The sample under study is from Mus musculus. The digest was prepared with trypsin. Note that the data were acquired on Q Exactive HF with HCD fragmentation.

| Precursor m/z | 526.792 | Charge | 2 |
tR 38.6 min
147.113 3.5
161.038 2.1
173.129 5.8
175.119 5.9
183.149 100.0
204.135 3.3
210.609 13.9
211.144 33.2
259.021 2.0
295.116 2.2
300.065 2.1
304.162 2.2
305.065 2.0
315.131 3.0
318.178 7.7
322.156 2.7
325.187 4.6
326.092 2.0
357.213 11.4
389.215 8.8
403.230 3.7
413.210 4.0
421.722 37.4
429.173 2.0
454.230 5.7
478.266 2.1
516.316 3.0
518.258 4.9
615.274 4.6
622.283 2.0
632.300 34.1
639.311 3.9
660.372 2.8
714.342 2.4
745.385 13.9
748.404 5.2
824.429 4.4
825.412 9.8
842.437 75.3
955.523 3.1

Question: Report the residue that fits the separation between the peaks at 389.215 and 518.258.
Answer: A residue mass of 129.043, that of glutamate (E), matches the observed gap of 129.043.

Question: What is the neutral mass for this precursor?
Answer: The calculation (m/z − 1.00728) × 2 returns 1051.569 Da.

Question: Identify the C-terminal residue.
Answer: K = lysine.

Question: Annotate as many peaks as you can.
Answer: 147.113 [y1 +K] | 204.135 [y2 +G] | 318.178 [y3 +N] | 389.215 [y4 +A] | 518.258 [y5 +E] | 632.300 [y6 +N] | 745.385 [y7 +I] | 842.437 [y8 +P] | 421.722 [y8++] | 955.523 [y9 +L] | 478.266 [y9++] | 211.144 [b2 +PL] | 615.274 [y6-NH3] | 824.429 [y8-H2O] | 825.412 [y8-NH3] | 413.210 [y8-NH3++] | 183.149 [a2] | 315.131 [int NEA] | 325.187 [int PIN] | 429.173 [int NEAN] | 454.230 [int PINE] | 639.311 [int PINEAN]

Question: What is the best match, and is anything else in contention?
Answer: PLPINEANGK
Est. probability: 99%

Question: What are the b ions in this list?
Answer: b2.

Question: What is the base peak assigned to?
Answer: That peak, m/z 183.149, is a2: the first 2 residues (PL), charge 1+, minus CO.